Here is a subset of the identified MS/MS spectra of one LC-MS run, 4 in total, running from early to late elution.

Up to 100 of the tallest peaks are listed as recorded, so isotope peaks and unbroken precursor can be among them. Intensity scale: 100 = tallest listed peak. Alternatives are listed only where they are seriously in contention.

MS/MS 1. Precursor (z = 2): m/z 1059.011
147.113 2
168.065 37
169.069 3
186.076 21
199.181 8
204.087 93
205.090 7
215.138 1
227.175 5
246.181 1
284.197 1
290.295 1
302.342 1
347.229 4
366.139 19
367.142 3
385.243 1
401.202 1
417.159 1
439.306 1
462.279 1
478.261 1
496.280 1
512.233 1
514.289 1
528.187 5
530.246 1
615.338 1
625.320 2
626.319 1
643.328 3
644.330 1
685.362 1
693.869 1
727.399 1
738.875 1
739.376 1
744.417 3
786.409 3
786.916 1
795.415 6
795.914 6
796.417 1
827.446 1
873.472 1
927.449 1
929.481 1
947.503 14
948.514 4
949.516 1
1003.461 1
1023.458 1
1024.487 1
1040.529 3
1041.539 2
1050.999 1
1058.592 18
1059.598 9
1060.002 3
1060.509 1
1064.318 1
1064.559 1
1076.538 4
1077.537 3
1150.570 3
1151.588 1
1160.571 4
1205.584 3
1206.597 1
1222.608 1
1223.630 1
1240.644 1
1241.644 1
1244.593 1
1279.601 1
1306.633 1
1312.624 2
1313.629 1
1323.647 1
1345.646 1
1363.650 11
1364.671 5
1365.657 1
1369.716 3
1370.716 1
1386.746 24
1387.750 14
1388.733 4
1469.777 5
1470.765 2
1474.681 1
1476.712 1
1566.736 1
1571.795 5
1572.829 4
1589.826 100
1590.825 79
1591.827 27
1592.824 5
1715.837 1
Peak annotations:
147.113  y1
347.229  y3
744.417  y7
1160.571  y11
227.175  b2
643.328  b6
1040.529  b10
727.399  y7-NH3
625.320  b6-H2O
1222.608  b12-H2O
199.181  a2
615.338  a6
168.065  ox HexNAc-2H2O
186.076  ox HexNAc-H2O
204.087  ox HexNAc
366.139  ox HexHexNAc
528.187  ox Hex2HexNAc
693.869  Y0 2+
795.415  Y1 2+
1386.746  Y0
1589.826  Y1
401.202  internal LGTE
417.159  internal GTEE
169.069  ox HexNAc-2H2O M+1
205.090  ox HexNAc M+1
367.142  ox HexHexNAc M+1
626.319  b6-H2O M+1
644.330  b6 M+1
795.914  Y1 2+ M+1
796.417  Y1 2+ M+2
1041.539  b10 M+1
1387.750  Y0 M+1
1590.825  Y1 M+1
1591.827  Y1 M+2
1592.824  Y1 M+3
Potential peptides:
#1 ILGTEEPSN[Glycan:HexNAc2Hex2]VTVK (fairly confident)
Calculated monoisotopic mass: 2116.0046 Da
Residues the ladder does not order: G3-E6, P7-V10, T11-V12

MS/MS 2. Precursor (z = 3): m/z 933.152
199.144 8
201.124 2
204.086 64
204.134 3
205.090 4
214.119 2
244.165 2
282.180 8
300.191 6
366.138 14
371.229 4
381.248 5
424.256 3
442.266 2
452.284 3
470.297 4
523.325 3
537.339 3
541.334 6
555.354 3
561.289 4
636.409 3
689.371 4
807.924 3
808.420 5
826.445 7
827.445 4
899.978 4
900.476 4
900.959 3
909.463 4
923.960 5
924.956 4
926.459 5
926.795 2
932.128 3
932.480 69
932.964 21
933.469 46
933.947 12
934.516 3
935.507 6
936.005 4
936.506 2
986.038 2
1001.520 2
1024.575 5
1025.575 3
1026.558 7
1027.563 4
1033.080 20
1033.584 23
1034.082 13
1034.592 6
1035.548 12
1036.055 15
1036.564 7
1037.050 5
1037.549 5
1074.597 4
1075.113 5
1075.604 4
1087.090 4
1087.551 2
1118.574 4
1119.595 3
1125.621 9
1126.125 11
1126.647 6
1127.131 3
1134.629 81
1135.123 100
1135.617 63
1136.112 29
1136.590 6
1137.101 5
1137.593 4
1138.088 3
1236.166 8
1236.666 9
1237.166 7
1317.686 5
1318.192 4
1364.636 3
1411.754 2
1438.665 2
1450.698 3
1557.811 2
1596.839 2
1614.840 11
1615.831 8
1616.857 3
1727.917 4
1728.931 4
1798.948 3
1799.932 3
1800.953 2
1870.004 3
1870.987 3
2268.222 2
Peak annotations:
204.134  y2
561.289  y5
826.445  y7
1026.558  y9
1411.754  y13
199.144  b2
300.191  b3
470.297  b5
541.334  b6
1126.647  b12
808.420  y7-H2O
282.180  b3-H2O
381.248  b4-H2O
452.284  b5-H2O
523.325  b6-H2O
636.409  b7-H2O
204.086  ox HexNAc
366.138  ox HexHexNAc
1033.080  Y0 2+
1134.629  Y1 2+
1236.166  Y2 2+
2268.222  Y1
932.480  prec 3+
201.124  internal VT
371.229  internal VTVA
205.090  ox HexNAc M+1
827.445  y7 M+1
1027.563  y9 M+1
1033.584  Y0 2+ M+1
1034.082  Y0 2+ M+2
1034.592  Y0 2+ M+3
1135.123  Y1 2+ M+1
1135.617  Y1 2+ M+2
1136.112  Y1 2+ M+3
1236.666  Y2 2+ M+1
1237.166  Y2 2+ M+2
Potential peptides:
#1 VVTVAALGTN[Glycan:HexNAc2Hex2]ISIHKDEIGK with an M+2 precursor (fairly confident)
Calculated monoisotopic mass: 2794.4223 Da
Residues the ladder does not order: V4-A5, G8-I11, H14-K15, D16-I18, G19-K20

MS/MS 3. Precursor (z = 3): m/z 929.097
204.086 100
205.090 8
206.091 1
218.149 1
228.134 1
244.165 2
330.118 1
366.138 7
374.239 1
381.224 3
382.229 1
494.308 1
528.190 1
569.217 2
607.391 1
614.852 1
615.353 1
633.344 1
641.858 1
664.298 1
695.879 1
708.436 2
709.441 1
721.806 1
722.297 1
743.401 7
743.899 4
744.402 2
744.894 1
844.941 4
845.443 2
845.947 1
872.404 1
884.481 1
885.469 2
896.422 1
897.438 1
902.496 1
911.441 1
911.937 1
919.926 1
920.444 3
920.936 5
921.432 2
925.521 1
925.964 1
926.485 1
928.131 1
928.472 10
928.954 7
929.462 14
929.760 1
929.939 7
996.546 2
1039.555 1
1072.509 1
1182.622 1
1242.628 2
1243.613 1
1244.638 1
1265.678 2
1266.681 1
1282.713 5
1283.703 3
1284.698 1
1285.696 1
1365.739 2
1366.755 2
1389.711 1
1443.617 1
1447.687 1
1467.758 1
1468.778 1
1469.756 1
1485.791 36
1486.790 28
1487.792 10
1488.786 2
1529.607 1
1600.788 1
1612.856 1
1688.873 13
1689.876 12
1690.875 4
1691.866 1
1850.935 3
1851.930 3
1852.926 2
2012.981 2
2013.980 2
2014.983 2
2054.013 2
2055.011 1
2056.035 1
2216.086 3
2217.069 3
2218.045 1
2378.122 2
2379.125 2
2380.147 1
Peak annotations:
244.165  y2
381.224  y3
708.436  y6
885.469  b8-NH3
204.086  ox HexNAc
366.138  ox HexHexNAc
641.858  Y0 2+
743.401  Y1 2+
844.941  Y2 2+
1282.713  Y0
1485.791  Y1
1688.873  Y2
1850.935  Y3
2012.981  Y4
228.134  internal NI
205.090  ox HexNAc M+1
206.091  ox HexNAc M+2
382.229  y3 M+1
709.441  y6 M+1
743.899  Y1 2+ M+1
744.402  Y1 2+ M+2
845.443  Y2 2+ M+1
845.947  Y2 2+ M+2
1486.790  Y1 M+1
1487.792  Y1 M+2
1488.786  Y1 M+3
1689.876  Y2 M+1
1690.875  Y2 M+2
1691.866  Y2 M+3
1851.930  Y3 M+1
1852.926  Y3 M+2
2013.980  Y4 M+1
2014.983  Y4 M+2
Potential peptides:
#1 AEFN[Glycan:HexNAc5Hex3]ITLIHPK with an M+1 precursor (fairly confident)
Calculated monoisotopic mass: 2783.2635 Da
Residues the ladder does not order: A1-I5, T6-I8, P10-K11

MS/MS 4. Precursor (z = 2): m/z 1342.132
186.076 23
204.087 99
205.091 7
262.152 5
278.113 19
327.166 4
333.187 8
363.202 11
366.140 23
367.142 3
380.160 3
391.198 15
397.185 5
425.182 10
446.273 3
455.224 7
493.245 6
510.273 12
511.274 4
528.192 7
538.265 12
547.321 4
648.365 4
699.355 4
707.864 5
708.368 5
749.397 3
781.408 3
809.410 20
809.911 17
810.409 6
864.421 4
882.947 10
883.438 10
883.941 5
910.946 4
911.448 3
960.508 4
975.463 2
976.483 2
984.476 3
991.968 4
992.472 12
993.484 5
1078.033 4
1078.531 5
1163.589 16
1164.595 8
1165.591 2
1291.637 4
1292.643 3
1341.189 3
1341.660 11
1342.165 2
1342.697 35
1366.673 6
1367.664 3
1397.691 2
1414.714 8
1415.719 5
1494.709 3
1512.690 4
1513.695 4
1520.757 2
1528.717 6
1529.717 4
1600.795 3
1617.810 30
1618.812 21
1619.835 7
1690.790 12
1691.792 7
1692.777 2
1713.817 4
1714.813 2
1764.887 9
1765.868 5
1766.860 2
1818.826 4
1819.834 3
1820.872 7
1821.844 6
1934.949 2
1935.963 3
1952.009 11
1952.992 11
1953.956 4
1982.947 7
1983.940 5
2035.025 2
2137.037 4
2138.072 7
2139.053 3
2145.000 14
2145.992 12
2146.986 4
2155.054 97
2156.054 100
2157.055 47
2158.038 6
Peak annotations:
262.152  y2
333.187  y3
446.273  y4
547.321  y5
648.365  y6
960.508  y9
1414.714  y13
707.864  y13 2+
781.408  y14 2+
278.113  b3
391.198  b4
538.265  b5
864.421  b8
992.472  b9
1619.835  b15
1397.691  y13-NH3
699.355  y13-NH3 2+
910.946  y16-NH3 2+
975.463  b9-NH3
363.202  a4
510.273  a5
186.076  ox HexNAc-H2O
204.087  ox HexNAc
366.140  ox HexHexNAc
528.192  ox Hex2HexNAc
976.483  Y0 2+
1078.033  Y1 2+
1952.009  Y0
2155.054  Y1
327.166  internal PTQ
455.224  internal PTQQ
205.091  ox HexNAc M+1
367.142  ox HexHexNAc M+1
511.274  a5 M+1
708.368  y13 2+ M+1
911.448  y16-NH3 2+ M+1
993.484  b9 M+1
1078.531  Y1 2+ M+1
1415.719  y13 M+1
2156.054  Y1 M+1
2157.055  Y1 M+2
Potential peptides:
#1 GGYIFPTQQPN[Glycan:HexNAc2Hex2]TTTLASR with an M+1 precursor (fairly confident)
Calculated monoisotopic mass: 2681.2443 Da
Residues the ladder does not order: G1-Y3, P6-Q8, P10-T12, S17-R18

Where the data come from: The study covers Escherichia coli and Homo sapiens. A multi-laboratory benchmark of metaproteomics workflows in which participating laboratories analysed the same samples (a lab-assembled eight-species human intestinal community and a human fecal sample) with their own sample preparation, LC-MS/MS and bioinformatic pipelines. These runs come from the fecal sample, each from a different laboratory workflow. Peptides were generated by digestion with trypsin.